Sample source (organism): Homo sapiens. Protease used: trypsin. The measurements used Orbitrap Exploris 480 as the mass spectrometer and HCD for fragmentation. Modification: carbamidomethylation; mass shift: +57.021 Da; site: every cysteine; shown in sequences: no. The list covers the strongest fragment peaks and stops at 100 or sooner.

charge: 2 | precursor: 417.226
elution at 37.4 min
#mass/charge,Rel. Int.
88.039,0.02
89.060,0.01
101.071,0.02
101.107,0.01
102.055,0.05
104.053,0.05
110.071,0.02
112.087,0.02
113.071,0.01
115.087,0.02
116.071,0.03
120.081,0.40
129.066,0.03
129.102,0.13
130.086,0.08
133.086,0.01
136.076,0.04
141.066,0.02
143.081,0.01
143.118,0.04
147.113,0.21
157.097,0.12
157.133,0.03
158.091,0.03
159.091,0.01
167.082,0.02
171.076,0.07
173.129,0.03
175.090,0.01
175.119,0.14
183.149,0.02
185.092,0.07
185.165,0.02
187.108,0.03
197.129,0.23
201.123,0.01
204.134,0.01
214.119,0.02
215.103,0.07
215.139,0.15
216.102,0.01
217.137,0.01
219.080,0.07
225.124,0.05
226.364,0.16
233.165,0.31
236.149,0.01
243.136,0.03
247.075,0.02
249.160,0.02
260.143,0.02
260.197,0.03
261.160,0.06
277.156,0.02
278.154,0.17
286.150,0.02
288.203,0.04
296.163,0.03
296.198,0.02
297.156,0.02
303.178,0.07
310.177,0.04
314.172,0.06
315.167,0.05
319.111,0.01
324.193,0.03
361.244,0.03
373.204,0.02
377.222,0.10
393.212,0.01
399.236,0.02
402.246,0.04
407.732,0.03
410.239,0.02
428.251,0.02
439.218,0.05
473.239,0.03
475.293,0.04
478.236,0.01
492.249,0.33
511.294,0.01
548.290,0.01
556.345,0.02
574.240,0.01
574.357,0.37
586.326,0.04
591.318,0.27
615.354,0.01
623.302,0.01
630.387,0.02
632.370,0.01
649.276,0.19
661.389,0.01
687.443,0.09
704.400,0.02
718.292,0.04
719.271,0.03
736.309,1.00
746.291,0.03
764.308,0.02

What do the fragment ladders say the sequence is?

A neutral mass of 832.437 Da follows from the precursor at m/z 417.226 with charge 2+.

y series, C-terminal residue first, counted from water plus a proton (19.018):
y1 147.113: +128.095 = K
y2 278.154: +131.041 = M
y3 377.222: +99.068 = V
y4 492.249: +115.027 = D
y5 591.318: +99.069 = V
y6 704.400: +113.082 = L/I
Delta mass, final y ion to intact peptide (MH+): 129.04 = E

Calculated mass 832.436 Da; matched peptide ELVDVMK. The steps do not tell L from I, so the letters chosen there are not shown by the ladders.

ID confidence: 0.99
Assignments:
88.039  imm D
101.107  imm K
102.055  a1
104.053  imm M
129.102  y1-H2O
130.086  y1-NH3
147.113  y1
215.139  a2
225.124  b2-H2O
243.136  b2
260.143  y2-H2O
278.154  y2
296.163  y5 2+
314.172  internal VDV
324.193  b3-H2O
377.222  y3
439.218  b4-H2O
492.249  y4
591.318  y5
704.400  y6